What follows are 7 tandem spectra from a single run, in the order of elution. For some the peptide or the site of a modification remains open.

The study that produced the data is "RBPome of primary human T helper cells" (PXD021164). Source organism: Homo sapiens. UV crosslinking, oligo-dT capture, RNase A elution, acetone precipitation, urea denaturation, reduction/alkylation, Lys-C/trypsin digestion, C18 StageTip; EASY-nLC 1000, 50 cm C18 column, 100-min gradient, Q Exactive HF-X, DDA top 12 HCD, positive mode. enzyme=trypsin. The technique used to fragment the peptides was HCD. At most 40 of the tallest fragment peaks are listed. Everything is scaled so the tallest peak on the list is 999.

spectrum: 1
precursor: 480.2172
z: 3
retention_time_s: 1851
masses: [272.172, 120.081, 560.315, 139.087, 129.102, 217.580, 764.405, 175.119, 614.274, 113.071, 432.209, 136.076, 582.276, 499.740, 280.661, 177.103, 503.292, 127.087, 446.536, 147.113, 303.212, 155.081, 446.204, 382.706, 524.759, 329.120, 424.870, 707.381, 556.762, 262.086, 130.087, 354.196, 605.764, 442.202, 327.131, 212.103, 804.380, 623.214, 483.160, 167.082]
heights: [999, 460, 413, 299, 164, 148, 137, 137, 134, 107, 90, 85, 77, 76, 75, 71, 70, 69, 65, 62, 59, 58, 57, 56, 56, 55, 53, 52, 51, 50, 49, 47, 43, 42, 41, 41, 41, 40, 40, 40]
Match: (+57.02)-GPDNSM(+15.99)GFGAERK, probability 65%
Assigned peaks:
120.081	F immonium
129.102	y1-H2O+
130.087	y1-NH3+
147.113	y1+
212.103	b2+
280.661	y5++
303.212	y2+
327.131	b3+
354.196	y6++
382.706	y7++
442.202	y12+++
499.740	y9++
503.292	y4+
524.759	y10-CH4SO++
556.762	y10++
560.315	y5+
582.276	y11-CH4SO++
605.764	y11-NH3++
614.274	y11++
707.381	y6+
764.405	y7+

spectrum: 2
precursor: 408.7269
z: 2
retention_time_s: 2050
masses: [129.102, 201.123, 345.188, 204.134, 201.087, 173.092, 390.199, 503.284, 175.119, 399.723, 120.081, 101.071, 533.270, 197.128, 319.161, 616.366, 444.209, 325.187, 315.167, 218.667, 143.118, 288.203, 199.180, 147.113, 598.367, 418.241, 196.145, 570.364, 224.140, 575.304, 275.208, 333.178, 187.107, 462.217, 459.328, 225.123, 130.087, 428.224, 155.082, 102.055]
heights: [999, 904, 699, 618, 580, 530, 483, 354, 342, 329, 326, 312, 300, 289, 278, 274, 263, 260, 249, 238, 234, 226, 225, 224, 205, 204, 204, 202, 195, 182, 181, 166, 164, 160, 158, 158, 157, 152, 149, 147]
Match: AEIIAD(+57.02)K, probability 75%
Assigned peaks:
102.055	E immonium
129.102	y1-H2O+
130.087	y1-NH3+
147.113	y1+
173.092	a2+
201.087	b2+
319.161	y2+
390.199	y3+
399.723	parent-H2O++
503.284	y4+
616.366	y5+

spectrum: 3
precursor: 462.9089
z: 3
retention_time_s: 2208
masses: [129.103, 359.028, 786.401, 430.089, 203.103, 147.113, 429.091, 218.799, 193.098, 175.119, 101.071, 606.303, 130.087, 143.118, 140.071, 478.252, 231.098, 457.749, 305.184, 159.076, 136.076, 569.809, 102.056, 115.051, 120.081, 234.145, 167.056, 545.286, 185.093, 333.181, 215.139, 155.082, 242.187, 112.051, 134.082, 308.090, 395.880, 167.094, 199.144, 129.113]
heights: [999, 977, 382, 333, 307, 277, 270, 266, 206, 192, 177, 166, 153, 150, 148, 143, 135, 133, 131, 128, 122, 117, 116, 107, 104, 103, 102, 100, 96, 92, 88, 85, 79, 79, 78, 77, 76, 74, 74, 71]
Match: TEELKPQVEE(+57.02)K, probability 80% or TEELKPQVE(+57.02)EK, probability 5%
Positional isomers that this scan does not fully resolve.
Assigned peaks for the leading candidate:
101.071	Q immonium
102.056	E immonium
129.103	y1-H2O+
130.087	y1-NH3+
147.113	y1+
167.094	y2++
203.103	a2+
231.098	b2+
333.181	y2+
457.749	y7++
569.809	y9-H2O++
786.401	y6+

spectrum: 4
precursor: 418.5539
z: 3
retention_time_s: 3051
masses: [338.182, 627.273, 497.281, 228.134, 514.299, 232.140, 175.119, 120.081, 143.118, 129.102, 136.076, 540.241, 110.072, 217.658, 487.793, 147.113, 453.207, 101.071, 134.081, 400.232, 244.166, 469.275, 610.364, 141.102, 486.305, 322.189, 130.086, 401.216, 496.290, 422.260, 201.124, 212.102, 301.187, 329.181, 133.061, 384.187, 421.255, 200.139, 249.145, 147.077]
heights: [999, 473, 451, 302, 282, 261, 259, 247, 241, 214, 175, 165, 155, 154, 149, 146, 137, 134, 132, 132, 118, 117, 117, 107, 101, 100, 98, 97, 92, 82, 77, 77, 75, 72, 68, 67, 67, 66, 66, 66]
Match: (+57.02)-KGTGLLSSDYR, probability 40%
Assigned peaks:
136.076	Y immonium
175.119	y1+
201.124	internal LS
329.181	internal GTGL
338.182	y2+
384.187	b4-NH3+
401.216	b4+
453.207	y3+
486.305	a5+
496.290	b5-H2O+
514.299	b5+
540.241	y4+
627.273	y5+

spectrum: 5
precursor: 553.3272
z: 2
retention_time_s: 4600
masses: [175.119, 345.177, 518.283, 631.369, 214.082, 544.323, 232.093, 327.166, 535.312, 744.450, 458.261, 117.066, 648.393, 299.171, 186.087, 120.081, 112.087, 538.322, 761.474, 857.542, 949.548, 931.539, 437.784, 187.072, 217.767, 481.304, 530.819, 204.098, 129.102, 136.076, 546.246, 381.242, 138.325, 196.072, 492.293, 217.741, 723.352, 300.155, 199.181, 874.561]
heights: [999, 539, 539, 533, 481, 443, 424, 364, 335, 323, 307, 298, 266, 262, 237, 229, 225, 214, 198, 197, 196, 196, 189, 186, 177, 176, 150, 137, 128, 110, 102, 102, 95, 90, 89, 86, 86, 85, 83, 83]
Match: (+57.02)-SSLLLGFRR, probability 90%
Assigned peaks:
112.087	R-NH3 immonium
117.066	a1+
120.081	F immonium
175.119	y1+
204.098	a2+
214.082	b2-H2O+
232.093	b2+
327.166	b3-H2O+
345.177	b3+
381.242	y6++
437.784	y7++
458.261	b4+
481.304	y8++
518.283	y4-NH3+
535.312	y4+
544.323	parent-H2O++
631.369	y5-NH3+
648.393	y5+
744.450	y6-NH3+
761.474	y6+
857.542	y7-NH3+
874.561	y7+
931.539	b8+

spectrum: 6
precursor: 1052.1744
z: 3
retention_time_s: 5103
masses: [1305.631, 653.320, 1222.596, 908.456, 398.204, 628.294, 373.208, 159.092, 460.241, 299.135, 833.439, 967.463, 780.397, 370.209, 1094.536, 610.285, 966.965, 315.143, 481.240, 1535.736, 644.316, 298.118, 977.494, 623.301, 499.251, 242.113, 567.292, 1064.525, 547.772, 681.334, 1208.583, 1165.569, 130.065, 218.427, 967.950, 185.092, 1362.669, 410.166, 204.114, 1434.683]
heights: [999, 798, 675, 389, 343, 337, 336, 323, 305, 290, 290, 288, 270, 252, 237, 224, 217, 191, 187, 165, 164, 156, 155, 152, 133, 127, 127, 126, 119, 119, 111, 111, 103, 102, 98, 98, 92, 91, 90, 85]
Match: unknown

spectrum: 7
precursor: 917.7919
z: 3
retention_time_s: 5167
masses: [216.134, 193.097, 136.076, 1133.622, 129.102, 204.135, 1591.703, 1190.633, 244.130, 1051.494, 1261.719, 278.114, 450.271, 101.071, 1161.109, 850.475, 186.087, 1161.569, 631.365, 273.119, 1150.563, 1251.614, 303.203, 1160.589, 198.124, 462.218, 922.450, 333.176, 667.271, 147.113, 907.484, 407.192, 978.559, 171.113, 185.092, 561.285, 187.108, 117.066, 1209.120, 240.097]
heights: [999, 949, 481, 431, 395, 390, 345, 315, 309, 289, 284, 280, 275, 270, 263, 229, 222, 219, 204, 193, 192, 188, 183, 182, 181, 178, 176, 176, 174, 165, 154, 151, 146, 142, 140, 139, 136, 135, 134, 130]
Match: KYGGPPPDSVYSGQQPSVGTE(+57.02)IFVGK, probability 20% or KYGGPPPD(+57.02)SVYSGQQPSVGTEIFVGK, probability 10%
Positional isomers that this scan does not fully resolve.
Assigned peaks for the leading candidate:
101.071	Q immonium
129.102	y1-H2O+
136.076	Y immonium
147.113	y1+
187.108	y2-NH3+
204.135	y2+
244.130	internal SVG
273.119	internal SGQ
278.114	internal YGG
303.203	y3+
407.192	internal PPPD
450.271	y4+
850.475	y7+
907.484	y8+
1161.569	b11+
1190.633	y11+